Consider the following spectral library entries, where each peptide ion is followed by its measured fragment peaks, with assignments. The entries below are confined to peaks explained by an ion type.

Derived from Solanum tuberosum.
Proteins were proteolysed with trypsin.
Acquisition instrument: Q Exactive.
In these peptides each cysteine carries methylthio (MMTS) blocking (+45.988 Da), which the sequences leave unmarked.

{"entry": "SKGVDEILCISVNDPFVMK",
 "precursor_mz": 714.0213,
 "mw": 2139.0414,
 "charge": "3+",
 "ions": [[1173.560, 0.06, "b11-H2O"], [1036.514, 0.32, "y9"], [991.458, 0.31, "b9"], [949.481, 0.15, "y8"], [850.412, 0.45, "y7"], [842.462, 0.35, "b8"], [736.369, 0.13, "y6"], [729.377, 0.44, "b7"], [711.367, 0.08, "b7-H2O"], [701.382, 0.07, "a7"], [621.342, 1.00, "y5"], [616.293, 0.18, "b6"], [524.291, 0.06, "y4"], [487.253, 0.09, "b5"], [416.178, 0.06, "internal SVND"], [377.219, 0.20, "y3"], [360.155, 0.10, "internal DPF"], [358.161, 0.09, "internal DEI"], [344.195, 0.33, "internal PFV"], [278.154, 0.32, "y2"], [263.090, 0.12, "internal LC"], [235.094, 0.25, "internal LC-CO"], [216.134, 0.12, "b2"], [147.112, 0.27, "y1"], [129.101, 0.47, "y1-H2O"], [120.082, 0.28, "imm F"], [104.054, 0.12, "imm M"]]}
Conf.: high, 99%

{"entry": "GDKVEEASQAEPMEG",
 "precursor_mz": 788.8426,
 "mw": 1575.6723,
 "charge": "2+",
 "ions": [[1144.513, 0.28, "b11"], [1126.499, 0.11, "b11-H2O"], [944.433, 0.09, "b9"], [816.378, 0.07, "b8"], [729.342, 0.16, "b7"], [658.308, 0.12, "b6"], [529.257, 0.12, "b5"], [433.176, 1.00, "y4"], [416.178, 0.09, "internal EASQ"], [415.166, 0.06, "y4-H2O"], [400.221, 0.12, "b4"], [382.205, 0.09, "b4-H2O"], [358.143, 0.48, "internal EPM"], [340.135, 0.09, "internal EPM-H2O"], [336.123, 0.20, "y3"], [205.083, 0.17, "y2"], [187.072, 0.53, "y2-H2O"], [104.054, 0.07, "imm M"], [102.056, 0.12, "imm E"]]}
Conf.: high, 99%

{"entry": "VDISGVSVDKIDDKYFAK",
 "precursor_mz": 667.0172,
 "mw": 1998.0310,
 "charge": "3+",
 "ions": [[1428.735, 0.15, "y12"], [1242.637, 0.28, "y10"], [1127.609, 0.18, "y9"], [999.515, 0.30, "y8"], [950.489, 0.30, "y17 2+"], [892.975, 0.31, "y16 2+"], [886.431, 0.26, "y7"], [836.433, 0.82, "y15 2+"], [827.428, 0.11, "y15-H2O 2+"], [792.917, 0.35, "y14 2+"], [771.398, 0.19, "y6"], [764.405, 0.10, "y13 2+"], [714.870, 0.36, "y12 2+"], [656.376, 0.29, "y5"], [621.820, 0.09, "y10 2+"], [528.283, 0.22, "y4"], [472.241, 0.13, "b5"], [444.245, 0.10, "a5"], [365.219, 0.36, "y3"], [331.162, 0.14, "internal SGVS"], [316.150, 0.11, "internal DIS"], [302.136, 0.12, "internal SVD"], [244.129, 0.46, "internal DK"], [229.120, 0.16, "internal DI"], [218.150, 0.40, "y2"], [215.105, 1.00, "b2"], [201.124, 0.55, "y2-NH3"], [187.109, 0.79, "a2"], [147.110, 0.36, "y1"], [136.077, 0.27, "imm Y"], [129.101, 0.86, "y1-H2O"], [120.082, 0.29, "imm F"]]}
Conf.: high, 99%

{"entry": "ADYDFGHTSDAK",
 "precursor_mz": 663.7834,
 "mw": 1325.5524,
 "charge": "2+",
 "ions": [[1140.495, 0.05, "y10"], [1109.419, 0.08, "b10"], [977.431, 0.18, "y9"], [862.406, 0.21, "y8"], [715.336, 0.27, "y7"], [697.320, 0.05, "y7-H2O"], [658.314, 0.10, "y6"], [570.749, 0.05, "y10 2+"], [521.257, 0.19, "y5"], [465.162, 0.08, "b4"], [441.174, 0.07, "internal HTSD"], [420.208, 0.11, "y4"], [394.122, 0.08, "internal DYD"], [342.157, 0.07, "internal FGH"], [333.177, 0.05, "y3"], [320.124, 0.05, "internal DFG"], [279.098, 0.24, "internal DY"], [251.104, 0.19, "internal DY-CO"], [239.115, 0.06, "internal HT"], [218.150, 0.59, "y2"], [201.123, 0.05, "y2-NH3"], [195.089, 0.09, "internal GH"], [159.078, 0.18, "a2"], [147.113, 0.40, "y1"], [136.077, 1.00, "imm Y"], [130.087, 0.19, "y1-NH3"], [129.102, 0.50, "y1-H2O"], [120.082, 0.16, "imm F"], [110.072, 0.32, "imm H"]]}
Conf.: high, 99%

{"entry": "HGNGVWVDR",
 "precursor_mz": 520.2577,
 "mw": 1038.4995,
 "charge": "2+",
 "ions": [[902.448, 0.36, "y8"], [885.427, 0.03, "y8-NH3"], [845.427, 0.14, "y7"], [828.402, 0.03, "y7-NH3"], [731.382, 0.08, "y6"], [651.299, 0.02, "b6"], [575.297, 0.06, "y4"], [558.269, 0.02, "y4-NH3"], [465.221, 0.04, "b5"], [437.226, 0.03, "a5"], [389.213, 0.02, "y3"], [366.147, 0.02, "b4"], [309.132, 0.02, "b3"], [291.122, 0.06, "b3-H2O"], [290.146, 0.02, "y2"], [273.120, 0.03, "y2-NH3"], [195.089, 0.24, "b2"], [175.118, 0.31, "y1"], [159.090, 0.06, "imm W"], [110.073, 1.00, "imm H"]]}
Conf.: high, 99%